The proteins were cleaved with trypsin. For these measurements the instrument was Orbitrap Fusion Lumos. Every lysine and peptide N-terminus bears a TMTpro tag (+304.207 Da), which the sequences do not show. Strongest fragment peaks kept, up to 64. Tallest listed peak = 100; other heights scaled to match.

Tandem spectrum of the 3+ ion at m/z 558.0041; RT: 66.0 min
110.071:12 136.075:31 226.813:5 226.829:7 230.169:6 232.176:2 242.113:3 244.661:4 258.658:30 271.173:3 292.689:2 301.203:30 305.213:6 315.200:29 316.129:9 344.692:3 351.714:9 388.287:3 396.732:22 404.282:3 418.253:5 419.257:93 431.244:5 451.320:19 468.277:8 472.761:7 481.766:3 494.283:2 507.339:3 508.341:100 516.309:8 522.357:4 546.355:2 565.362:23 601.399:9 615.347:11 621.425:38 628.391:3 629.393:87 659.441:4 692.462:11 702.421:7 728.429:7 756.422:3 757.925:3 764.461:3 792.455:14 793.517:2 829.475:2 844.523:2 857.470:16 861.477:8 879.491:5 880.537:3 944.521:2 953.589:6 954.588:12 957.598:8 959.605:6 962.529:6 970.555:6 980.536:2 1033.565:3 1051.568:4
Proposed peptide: NPLYSTAIGK - almost certain
Mods: only the fixed ones
Calculated mass: 1670.9853 Da
Precursor error: +3.1 ppm
Intensity explained: 57%
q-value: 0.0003
Precursor neutral mass: 1670.990 Da
Explained peaks:
- 136.075: Y immonium
- 305.213: cleaved tag
- 419.257: b1
- 451.320: y1
- 508.341: y2
- 516.309: b2
- 601.399: a3
- 621.425: y3
- 629.393: b3
- 692.462: y4
- 764.461: a4
- 792.455: b4
- 793.517: y5
- 861.477: b5-H2O
- 879.491: b5
- 880.537: y6
- 962.529: b6-H2O
- 980.536: b6
- 1033.565: b7-H2O
- 1051.568: b7